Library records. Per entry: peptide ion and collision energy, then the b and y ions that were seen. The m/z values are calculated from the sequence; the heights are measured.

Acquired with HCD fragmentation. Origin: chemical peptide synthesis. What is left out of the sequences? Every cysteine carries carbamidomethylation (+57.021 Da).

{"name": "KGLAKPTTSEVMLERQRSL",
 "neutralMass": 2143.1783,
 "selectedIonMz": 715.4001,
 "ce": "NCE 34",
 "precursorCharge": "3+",
 "masses": [823.930,887.978,923.496,370.245,498.340,1008.549,299.208,775.404,566.319,186.124,330.201,659.395,724.880,503.294,885.483,980.038,622.339,674.356,901.521],
 "heights": [100,16,16,14,9,9,7,5,4,3,3,3,3,2,2,2,1,1,1],
 "assignment": ["y14++","y15++","y16++","b4","b5","y18++","b3","y13++","y9++","b2","y5++","y5","y12++","y4","b16++","y17++","b12++","y11++","y7"]}

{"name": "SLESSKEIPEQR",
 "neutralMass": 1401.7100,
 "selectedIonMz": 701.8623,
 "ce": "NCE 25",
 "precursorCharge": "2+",
 "masses": [529.273,874.452,771.400,303.178,601.804,537.283,642.357,761.368,1100.547,201.123,899.495,1073.559,986.527,330.166,1202.601,632.325,175.119,658.346,417.198,493.767,1228.606,432.220,504.230,450.251,971.504],
 "heights": [100,55,45,44,43,35,28,21,21,19,19,18,13,11,11,9,8,7,6,6,4,3,3,2,1],
 "assignment": ["y4","b8","y6","y2","y10++","y9++","y5","b7","b10","b2","y7","y9","y8","b3","y10","b6","y1","y11++","b4","y8++","b11","y3","b5","y7++","b9"]}

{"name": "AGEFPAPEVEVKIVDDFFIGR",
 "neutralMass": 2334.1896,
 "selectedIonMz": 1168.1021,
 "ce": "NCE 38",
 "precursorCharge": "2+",
 "masses": [639.361,754.388,258.108,1209.663,1081.568,968.484,1308.731,129.066,1762.937,869.415,1437.774,175.119,1536.842,492.293,405.177,232.140,1833.974,1931.027,881.972,345.224,799.362],
 "heights": [100,78,74,46,45,40,31,28,25,22,21,17,17,12,10,9,9,9,7,5,4],
 "assignment": ["y5","y6","b3","y10","y9","y8","y11","b2","y15","y7","y12","y1","y13","y4","b4","y2","y16","y17","y15++","y3","b8"]}

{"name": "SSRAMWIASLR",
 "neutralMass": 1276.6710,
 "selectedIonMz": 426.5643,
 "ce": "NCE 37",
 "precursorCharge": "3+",
 "masses": [446.272,175.119,533.250,719.329,375.235,559.356,331.172,402.210,288.203,745.436],
 "heights": [100,46,37,33,28,24,14,14,8,4],
 "assignment": ["y4","y1","b5","b6","y3","y5","b3","b4","y2","y6"]}